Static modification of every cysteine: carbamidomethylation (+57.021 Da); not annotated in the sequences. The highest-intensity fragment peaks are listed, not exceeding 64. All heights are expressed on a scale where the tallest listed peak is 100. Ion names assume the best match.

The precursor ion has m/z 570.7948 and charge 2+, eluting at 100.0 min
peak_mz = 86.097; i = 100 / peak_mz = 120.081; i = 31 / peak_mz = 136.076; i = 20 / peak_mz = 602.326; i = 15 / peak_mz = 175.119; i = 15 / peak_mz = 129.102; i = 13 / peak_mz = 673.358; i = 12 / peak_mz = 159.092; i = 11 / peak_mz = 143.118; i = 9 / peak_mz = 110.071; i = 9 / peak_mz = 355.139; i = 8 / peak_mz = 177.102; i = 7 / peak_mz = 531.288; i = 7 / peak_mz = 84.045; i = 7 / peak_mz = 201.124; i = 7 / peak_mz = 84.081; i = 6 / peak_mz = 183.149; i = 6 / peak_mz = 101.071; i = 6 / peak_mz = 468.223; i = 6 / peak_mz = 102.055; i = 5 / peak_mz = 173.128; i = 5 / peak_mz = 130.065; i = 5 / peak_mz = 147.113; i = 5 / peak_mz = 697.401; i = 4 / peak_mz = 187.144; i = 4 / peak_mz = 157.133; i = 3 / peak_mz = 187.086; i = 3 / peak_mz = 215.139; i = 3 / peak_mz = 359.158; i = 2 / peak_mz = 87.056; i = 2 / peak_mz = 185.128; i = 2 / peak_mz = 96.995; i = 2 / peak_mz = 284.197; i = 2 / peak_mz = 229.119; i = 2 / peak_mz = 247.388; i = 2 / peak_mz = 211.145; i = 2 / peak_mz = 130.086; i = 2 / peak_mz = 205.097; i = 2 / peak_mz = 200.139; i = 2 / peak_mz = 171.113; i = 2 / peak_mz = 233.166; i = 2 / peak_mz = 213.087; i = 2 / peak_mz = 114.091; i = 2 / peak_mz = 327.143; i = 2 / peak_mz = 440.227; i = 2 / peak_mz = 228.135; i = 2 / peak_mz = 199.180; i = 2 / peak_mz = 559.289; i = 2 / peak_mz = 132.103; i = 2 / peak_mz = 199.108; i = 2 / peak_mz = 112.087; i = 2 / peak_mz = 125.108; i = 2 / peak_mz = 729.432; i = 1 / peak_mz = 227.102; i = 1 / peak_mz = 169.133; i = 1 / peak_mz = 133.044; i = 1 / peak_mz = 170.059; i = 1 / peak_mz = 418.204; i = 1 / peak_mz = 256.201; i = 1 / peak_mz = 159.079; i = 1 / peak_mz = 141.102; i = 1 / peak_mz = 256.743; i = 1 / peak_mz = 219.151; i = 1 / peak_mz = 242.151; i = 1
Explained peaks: 175.119 y1+ +R; 418.204 y3+ +QD; 531.288 y4+ +L; 602.326 y5+ +A; 673.358 y6+ +A; 355.139 b3+ +(-17.03)-QGW; 468.223 b4+ +L; 84.045 a1+; 327.143 a3+; 440.227 a4+; 157.133 LA-CO internal; 185.128 LA internal; 242.151 LQ internal; 86.097 immonium L/I; 101.071 immonium Q; 112.087 immonium R-NH3; 159.092 immonium W
Possible identities: {"(-17.03)-QGWLAALQDR": 0.99}
Calculated mass: 1139.5724 Da
Precursor mass error: +2.4 ppm
Share of listed intensity explained: 51%
Bond coverage: 6 of 9
Protein match: Nurim (NRM, Q8IXM6)
Protein's organism: Homo sapiens
Stretches of unproven order: Q1-W3, Q8-D9

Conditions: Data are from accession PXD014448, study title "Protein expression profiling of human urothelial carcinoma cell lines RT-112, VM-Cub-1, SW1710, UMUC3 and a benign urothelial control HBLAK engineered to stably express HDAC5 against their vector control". Taxon: Homo sapiens. Sample conditions: strain: SW1710; material: cultured cells; genotype: empty vector control; health: urothelial carcinoma; medium: DMEM GlutaMAX with 10% fetal calf serum. The peptides result from digestion with trypsin. Fragmentation by HCD; spectra measured on Q Exactive.